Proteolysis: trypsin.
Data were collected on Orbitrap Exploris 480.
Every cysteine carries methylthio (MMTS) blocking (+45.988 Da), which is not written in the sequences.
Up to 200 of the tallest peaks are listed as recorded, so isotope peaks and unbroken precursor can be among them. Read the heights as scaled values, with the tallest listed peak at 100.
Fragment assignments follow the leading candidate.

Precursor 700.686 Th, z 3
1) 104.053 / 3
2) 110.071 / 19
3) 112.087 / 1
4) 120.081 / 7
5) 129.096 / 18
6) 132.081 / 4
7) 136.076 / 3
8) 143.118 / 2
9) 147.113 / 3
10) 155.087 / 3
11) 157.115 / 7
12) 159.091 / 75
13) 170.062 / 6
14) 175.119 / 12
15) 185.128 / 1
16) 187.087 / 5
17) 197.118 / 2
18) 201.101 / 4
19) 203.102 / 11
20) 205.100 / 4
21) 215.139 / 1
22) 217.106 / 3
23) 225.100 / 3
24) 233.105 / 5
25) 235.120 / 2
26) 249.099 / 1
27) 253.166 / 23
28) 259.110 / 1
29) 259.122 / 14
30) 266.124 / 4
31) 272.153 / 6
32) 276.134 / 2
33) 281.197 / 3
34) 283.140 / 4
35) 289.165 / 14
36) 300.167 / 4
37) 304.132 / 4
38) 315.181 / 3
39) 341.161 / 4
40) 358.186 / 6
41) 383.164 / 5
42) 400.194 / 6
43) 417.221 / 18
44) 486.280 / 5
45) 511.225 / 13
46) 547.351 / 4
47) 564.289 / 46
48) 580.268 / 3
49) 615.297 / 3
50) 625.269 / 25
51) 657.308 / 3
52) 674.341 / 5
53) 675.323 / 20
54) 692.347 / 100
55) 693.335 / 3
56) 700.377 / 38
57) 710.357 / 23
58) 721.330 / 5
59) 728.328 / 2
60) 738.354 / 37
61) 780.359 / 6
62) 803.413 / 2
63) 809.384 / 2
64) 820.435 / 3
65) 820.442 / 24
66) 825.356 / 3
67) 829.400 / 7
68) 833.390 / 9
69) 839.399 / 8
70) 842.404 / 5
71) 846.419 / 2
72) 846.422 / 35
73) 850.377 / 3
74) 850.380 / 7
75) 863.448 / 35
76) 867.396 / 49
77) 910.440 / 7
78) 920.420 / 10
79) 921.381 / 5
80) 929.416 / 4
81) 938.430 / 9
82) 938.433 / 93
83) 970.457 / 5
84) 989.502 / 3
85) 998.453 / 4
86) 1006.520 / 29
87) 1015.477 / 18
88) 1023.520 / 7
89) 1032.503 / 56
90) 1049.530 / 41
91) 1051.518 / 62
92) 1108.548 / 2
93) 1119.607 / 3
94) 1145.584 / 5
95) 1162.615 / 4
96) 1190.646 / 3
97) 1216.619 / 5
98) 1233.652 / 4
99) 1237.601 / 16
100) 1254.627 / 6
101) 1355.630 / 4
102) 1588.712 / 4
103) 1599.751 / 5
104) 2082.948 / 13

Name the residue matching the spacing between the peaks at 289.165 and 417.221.
The two peaks differ by 128.056; this matches glutamine (Q), residue mass 128.059.

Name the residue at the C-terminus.
Residue: arginine (R).

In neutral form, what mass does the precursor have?
Applying (m/z − 1.00728) × 3 yields 2099.036 Da.

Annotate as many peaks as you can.
692.347 (y5), 938.433 (b9), 159.091 (Imm-W), 1051.518 (b10), 1032.503 (y7-NH3), 867.396 (b8), 564.289 (y4), 1049.530 (y7), 738.354 (b7), 846.422 (y6-NH3), 863.448 (y6), 625.269 (b6), 710.357 (a7), 675.323 (y5-NH3), 110.071 (Imm-H), 417.221 (y3), 1237.601 (b11), 289.165 (y2), 511.225 (b5), 175.119 (y1), 920.420 (b9-H2O), 839.399 (a8), 1023.520 (a10), 120.081 (Imm-F), 910.440 (a9), 400.194 (y3-NH3), 358.186 (int WK(carb)), 1145.584 (y8-NH3), 383.164 (b4), 721.330 (b7-NH3), 1216.619 (y9-NH3), 304.132 (b6-H2O^2+), 266.124 (int HQ), 1233.652 (y9), 300.167 (int K(carb)Q), 1162.615 (y8), 850.377 (b8-NH3), 225.100 (int SH), 276.134 (int QF), 185.128 (int AI), 112.087 (Imm-R-NH3)

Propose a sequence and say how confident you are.
SASHQNIEAIWK(carb)QFQNR
Probability correct: 0.90

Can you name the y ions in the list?
y1, y2, y3, y4, y5, y6, y7, y8 and y9.

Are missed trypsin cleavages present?
None were missed.